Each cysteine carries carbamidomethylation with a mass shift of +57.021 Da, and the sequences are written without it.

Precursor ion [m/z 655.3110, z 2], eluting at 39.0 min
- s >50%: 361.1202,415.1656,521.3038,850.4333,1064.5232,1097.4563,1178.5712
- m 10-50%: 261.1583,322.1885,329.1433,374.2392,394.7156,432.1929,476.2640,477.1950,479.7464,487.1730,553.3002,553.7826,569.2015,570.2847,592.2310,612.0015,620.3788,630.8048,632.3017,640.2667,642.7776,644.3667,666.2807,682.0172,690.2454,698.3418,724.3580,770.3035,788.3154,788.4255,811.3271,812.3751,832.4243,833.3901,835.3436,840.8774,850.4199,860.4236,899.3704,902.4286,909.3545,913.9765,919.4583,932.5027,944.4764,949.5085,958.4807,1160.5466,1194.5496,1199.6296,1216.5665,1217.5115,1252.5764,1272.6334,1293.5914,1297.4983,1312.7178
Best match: MNDVDDVFLKN
Reliability: firm
Modifications: none | Elemental formula: C56H88N14O20S | Monoisotopic mass: 1308.6020 Da | Cleavages seen: 8 of 10 | Observed mass: 1308.607 Da | Stretches of unproven order: K10-N11
Fragment assignments:
* 261.1583 = y2
* 361.1202 = b3
* 374.2392 = y3
* 521.3038 = y4
* 620.3788 = y5
* 690.2454 = b6
* 832.4243 = y7-H2O
* 833.3901 = y7-NH3
* 850.4333 = y7
* 949.5085 = y8
* 1064.5232 = y9
* 1160.5466 = b10-NH3
* 1178.5712 = y10

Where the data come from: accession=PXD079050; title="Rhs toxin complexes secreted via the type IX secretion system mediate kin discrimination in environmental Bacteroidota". The sample was sourced from Chryseobacterium nematophagum. Sample details: material: culture supernatant (secreted proteins); time: overnight culture; extract: TCA precipitation. Peptides were produced with trypsin as the protease. The mass spectrometer used for acquisition was timsTOF HT.